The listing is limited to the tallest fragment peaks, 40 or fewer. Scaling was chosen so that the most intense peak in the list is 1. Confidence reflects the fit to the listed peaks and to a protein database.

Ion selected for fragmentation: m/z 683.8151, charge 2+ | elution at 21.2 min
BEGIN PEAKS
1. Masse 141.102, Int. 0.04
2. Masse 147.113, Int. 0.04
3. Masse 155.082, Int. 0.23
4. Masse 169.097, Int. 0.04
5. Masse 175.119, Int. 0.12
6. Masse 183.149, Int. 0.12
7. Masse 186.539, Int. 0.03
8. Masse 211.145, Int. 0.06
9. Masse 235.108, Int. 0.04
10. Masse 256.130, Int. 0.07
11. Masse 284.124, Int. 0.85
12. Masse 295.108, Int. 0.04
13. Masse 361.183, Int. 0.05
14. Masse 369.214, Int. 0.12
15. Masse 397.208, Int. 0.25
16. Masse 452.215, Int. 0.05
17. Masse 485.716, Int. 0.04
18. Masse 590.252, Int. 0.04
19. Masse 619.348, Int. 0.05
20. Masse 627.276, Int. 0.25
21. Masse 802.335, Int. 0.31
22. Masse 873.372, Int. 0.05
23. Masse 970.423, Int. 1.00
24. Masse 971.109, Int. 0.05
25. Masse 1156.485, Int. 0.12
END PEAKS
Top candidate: IPGEPAPDNDRDA
Certainty: firm, 99%
Modifications: none | Mass error: -0.3 ppm | Backbone bonds with an ion: 7 of 12 | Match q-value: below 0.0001 | Protein match: DNA gyrase inhibitor YacG (yacG, A1B2Z6) | Location: 37-49 | Protein's organism: Paracoccus denitrificans | Observed mass: 1365.616 Da | Residues whose order the peaks leave open: G3-E4, P7-D8, N9-D10, R11-A13
Labelled peaks: 141.102 (internal PA-CO), 155.082 (internal PG), 169.097 (internal PA), 183.149 (a(2)), 211.145 (b(2)), 284.124 (internal PGE), 361.183 (y(3)), 369.214 (a(4)), 397.208 (b(4)), 452.215 (internal PGEPA), 485.716 (y(9)++), 590.252 (y(5)), 627.276 (y(12)++), 802.335 (y(7)), 873.372 (y(8)), 970.423 (y(9)), 1156.485 (y(11))

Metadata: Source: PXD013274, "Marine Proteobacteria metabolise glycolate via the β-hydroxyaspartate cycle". The sample was prepared from Paracoccus denitrificans PD1222. Proteolytic enzyme: trypsin. The instrument was Q Exactive.